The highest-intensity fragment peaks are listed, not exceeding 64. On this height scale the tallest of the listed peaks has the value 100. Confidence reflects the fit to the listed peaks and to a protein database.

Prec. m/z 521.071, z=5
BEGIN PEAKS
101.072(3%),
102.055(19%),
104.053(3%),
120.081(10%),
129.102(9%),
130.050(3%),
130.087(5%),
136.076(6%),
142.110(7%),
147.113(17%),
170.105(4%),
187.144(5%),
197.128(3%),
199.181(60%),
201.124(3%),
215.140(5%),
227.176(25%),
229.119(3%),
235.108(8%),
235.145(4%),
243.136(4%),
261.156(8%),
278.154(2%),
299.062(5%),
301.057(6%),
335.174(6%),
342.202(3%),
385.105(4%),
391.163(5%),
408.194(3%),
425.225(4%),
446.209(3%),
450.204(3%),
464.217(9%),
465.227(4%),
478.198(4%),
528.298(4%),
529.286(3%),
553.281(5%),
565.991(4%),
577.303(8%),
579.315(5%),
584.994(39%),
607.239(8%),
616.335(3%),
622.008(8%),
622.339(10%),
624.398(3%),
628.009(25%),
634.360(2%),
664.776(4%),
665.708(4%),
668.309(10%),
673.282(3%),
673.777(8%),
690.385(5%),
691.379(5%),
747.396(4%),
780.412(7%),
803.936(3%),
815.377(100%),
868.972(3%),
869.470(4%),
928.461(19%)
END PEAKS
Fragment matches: {"147.113": "y1 +K", "869.470": "y7", "529.286": "y9++ +ST", "528.298": "y14+++", "565.991": "y15+++ +L", "584.994": "y16+++ +G", "628.009": "y17+++ +E", "665.708": "y18+++ +L", "780.412": "y22+++", "478.198": "b5", "607.239": "b6 +E", "129.102": "y1-H2O", "130.087": "y1-NH3", "235.108": "a2", "450.204": "a5", "101.072": "immonium Q", "102.055": "immonium E", "104.053": "immonium M", "120.081": "immonium F"}
Possible identities:
1. N[Deamidated]FSGAELEGLVRAAQSTAMNRHIK (probable, 85%)
PTMs: deamidation on N1
Molecular formula: C110H181N35O36S
Theoretical neutral mass: 2600.3129 Da
Explained intensity: 31%
Bond coverage: 10 of 23
Species: Mus musculus
Order taken from the database: N1-F2, S3-A5, V11-Q15, S16-T17, A18-I23

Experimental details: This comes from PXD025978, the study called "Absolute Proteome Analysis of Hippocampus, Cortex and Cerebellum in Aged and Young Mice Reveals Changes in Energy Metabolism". The sample was obtained from Mus musculus. The sample: strain: C57BL/10J; extract: SDS lysate, MED FASP LysC and trypsin digest. The protease used was trypsin. The peptide ions were fragmented by HCD; the mass spectrometer was Q Exactive HF.